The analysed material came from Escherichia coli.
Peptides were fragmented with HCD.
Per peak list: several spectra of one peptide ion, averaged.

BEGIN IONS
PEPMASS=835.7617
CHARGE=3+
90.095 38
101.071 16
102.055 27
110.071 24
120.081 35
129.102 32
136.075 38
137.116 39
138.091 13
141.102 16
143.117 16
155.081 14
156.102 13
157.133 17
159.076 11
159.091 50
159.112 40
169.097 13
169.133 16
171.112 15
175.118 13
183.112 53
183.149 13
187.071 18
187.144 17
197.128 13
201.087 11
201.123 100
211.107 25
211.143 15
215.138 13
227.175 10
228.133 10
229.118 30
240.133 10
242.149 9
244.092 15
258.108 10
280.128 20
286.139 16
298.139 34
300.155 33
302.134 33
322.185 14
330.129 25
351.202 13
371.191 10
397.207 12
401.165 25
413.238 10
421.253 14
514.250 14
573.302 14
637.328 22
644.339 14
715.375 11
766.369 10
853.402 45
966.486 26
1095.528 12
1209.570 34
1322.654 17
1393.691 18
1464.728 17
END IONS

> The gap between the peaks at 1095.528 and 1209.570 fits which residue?
The two peaks differ by 114.042; this matches asparagine (N), residue mass 114.043.

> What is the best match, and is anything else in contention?
  EVSVDVDALLAAINEISESEVHR(+10.01): 0.99

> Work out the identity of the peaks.
102.06 [a1] | 110.07 [immonium H] | 201.12 [a2] | 211.11 [b2-H2O] | 229.12 [b2] | 286.14 [internal-VDA] | 298.14 [b3-H2O] | 300.16 [internal-DAL] | 302.13 [internal-SVD] | 322.19 [y2] | 330.13 [internal-DVD] | 397.21 [b4-H2O] | 401.17 [internal-DVDA] | 413.24 [internal-DALL] | 421.25 [y3] | 637.33 [y5] | 766.37 [y6] | 853.40 [y7] | 966.49 [y8] | 1095.53 [y9] | 1209.57 [y10] | 1322.65 [y11] | 1393.69 [y12] | 1464.73 [y13]

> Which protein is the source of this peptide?
Uncharacterized protein YodD (yodD, P64519), residues 14 to 36.